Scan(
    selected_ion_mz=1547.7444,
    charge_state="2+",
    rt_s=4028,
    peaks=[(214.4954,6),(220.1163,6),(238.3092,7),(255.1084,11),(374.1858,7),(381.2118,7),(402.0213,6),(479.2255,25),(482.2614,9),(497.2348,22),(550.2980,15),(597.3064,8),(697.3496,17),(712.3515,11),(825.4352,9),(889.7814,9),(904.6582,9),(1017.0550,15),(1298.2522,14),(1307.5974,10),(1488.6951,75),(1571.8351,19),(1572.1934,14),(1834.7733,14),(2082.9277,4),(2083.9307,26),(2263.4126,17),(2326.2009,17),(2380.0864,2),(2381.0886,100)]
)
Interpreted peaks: y21 2381.0886; y13 1488.6951; y18 2083.9307; b5-NH3 497.2348; b7-NH3 697.3496; y6 712.3515; y7 825.4352; y4 482.2614
Potential peptides:
1. QIGNTVTPTVTFTMDGDKMTMLTESTFK (confidence 0.60)
2. anything else (confidence 0.40)
Precursor neutral mass: 3093.474 Da

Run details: Biological source: Schistosoma mansoni. Conditions of this sample: material: esophageal fragment; time: adult, 45 days after mouse infection. The digesting enzyme was trypsin.